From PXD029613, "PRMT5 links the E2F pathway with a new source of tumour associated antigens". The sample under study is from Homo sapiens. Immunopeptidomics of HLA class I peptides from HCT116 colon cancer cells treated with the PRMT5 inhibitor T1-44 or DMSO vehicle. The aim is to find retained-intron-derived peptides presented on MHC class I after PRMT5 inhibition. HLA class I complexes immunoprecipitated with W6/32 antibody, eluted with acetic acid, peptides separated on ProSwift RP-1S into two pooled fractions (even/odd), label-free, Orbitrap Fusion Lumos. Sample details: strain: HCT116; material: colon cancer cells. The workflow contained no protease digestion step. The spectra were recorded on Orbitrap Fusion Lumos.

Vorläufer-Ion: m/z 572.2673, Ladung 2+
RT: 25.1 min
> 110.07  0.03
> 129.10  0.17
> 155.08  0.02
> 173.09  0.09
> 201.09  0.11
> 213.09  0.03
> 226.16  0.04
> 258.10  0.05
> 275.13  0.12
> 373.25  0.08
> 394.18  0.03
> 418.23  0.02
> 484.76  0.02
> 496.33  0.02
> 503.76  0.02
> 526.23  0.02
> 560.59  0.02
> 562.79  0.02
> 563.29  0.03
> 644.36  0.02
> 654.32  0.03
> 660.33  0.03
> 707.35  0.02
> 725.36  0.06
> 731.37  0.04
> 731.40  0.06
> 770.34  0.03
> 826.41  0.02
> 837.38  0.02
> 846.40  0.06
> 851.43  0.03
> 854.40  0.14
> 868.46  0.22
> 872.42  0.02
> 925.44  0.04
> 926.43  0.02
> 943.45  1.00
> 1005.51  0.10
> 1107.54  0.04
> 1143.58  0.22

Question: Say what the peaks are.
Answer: 173.09 -> a2, 201.09 -> b2, 213.09 -> PD internal, 418.23 -> y4, 526.23 -> PDANQ internal, 654.32 -> PDANQK internal, 660.33 -> y6, 731.37 -> y7, 826.41 -> a8, 837.38 -> b8-NH3, 846.40 -> y8, 854.40 -> b8, 925.44 -> b9, 926.43 -> y9-NH3, 943.45 -> y9

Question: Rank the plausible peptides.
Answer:
#1 AEPDANQKAEA (prob. 99%)

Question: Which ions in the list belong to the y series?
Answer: y4, y6, y7, y8 and y9.

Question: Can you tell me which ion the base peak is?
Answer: Ion: y9. m/z: 943.45. Corresponds to the last 9 residues (PDANQKAEA), charge 1+.

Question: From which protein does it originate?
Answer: Msx2-interacting protein (SPEN, Q96T58), residues 1783 to 1793.